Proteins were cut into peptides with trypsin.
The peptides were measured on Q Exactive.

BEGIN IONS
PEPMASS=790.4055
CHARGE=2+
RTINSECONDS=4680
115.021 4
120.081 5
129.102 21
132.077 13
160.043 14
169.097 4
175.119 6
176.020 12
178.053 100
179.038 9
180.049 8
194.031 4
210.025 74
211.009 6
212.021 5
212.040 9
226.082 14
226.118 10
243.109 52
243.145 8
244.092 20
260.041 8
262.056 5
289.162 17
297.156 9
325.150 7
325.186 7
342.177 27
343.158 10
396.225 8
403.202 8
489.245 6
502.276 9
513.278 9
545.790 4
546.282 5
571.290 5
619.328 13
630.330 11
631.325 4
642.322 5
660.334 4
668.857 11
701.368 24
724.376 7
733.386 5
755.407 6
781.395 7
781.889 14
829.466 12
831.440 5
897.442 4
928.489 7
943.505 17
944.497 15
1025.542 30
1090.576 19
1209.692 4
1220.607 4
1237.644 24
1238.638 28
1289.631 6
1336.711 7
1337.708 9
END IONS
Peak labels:
| m/z | ion |
|---|---|
| 175.119 | y1 +R |
| 289.162 | y2 +N |
| 403.202 | y3 +N |
| 502.276 | y4 +V |
| 630.330 | y5 +Q |
| 701.368 | y6 +A |
| 829.466 | y7 +K |
| 943.505 | y8 +N |
| 1090.576 | y9 +F |
| 545.790 | y9++ |
| 1237.644 | y10 +F |
| 619.328 | y10++ |
| 1336.711 | y11 +V |
| 668.857 | y11++ |
| 243.109 | b2 +NQ |
| 342.177 | b3 +V |
| 489.245 | b4 +F |
| 1220.607 | y10-NH3 |
| 724.376 | y12-NH3++ |
| 226.082 | b2-NH3 |
| 325.150 | b3-NH3 |
| 781.395 | precursor-NH3++ |
| 120.081 | imm F |
| 1238.638 | y10 M+1 |
| 1337.708 | y11 M+1 |
ID: NQVFFNKAQVNNR as its M+1 isotope [90%]
PTMs: none | Share of listed intensity explained: 41% | Bonds covered: 11 of 12